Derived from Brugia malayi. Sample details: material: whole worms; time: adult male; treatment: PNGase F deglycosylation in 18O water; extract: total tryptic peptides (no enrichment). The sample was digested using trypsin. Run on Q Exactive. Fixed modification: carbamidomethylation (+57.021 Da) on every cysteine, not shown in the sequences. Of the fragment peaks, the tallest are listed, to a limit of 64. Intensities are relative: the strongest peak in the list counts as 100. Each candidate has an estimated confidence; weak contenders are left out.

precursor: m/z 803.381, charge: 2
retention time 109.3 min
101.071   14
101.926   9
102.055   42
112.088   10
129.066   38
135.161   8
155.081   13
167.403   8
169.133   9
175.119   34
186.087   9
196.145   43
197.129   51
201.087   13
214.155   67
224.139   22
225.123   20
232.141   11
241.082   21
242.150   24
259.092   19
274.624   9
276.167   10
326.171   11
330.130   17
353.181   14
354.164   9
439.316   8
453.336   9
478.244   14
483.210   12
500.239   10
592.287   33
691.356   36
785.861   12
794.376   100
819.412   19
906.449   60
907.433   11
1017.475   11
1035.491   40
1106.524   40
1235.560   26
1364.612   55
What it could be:
  QIEEAESQVNAMTR (secure)
PTMs: none | Molecular formula: C64H108N20O26S | Theoretical neutral mass: 1604.7464 Da | Explained intensity: 76% | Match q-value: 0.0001 | Order taken from the database: Q1-I2, A11-M12
Matched peaks: 101.07 [a1], 102.06 [E immonium], 112.09 [R-NH3 immonium], 175.12 [y1], 186.09 [int(NA)], 201.09 [int(EA)], 214.16 [a2], 224.14 [b2-H2O], 225.12 [b2-NH3], 241.08 [int(EE-H2O)], 242.15 [b2], 259.09 [int(EE)], 276.17 [y2], 330.13 [int(EEA)], 353.18 [b3-H2O], 354.16 [b3-NH3], 478.24 [y4], 483.21 [b4-NH3], 500.24 [b4], 592.29 [y5], 691.36 [y6], 794.38 [p-H2O++], 819.41 [y7], 906.45 [y8], 1017.48 [y9-H2O], 1035.49 [y9], 1106.52 [y10], 1235.56 [y11], 1364.61 [y12]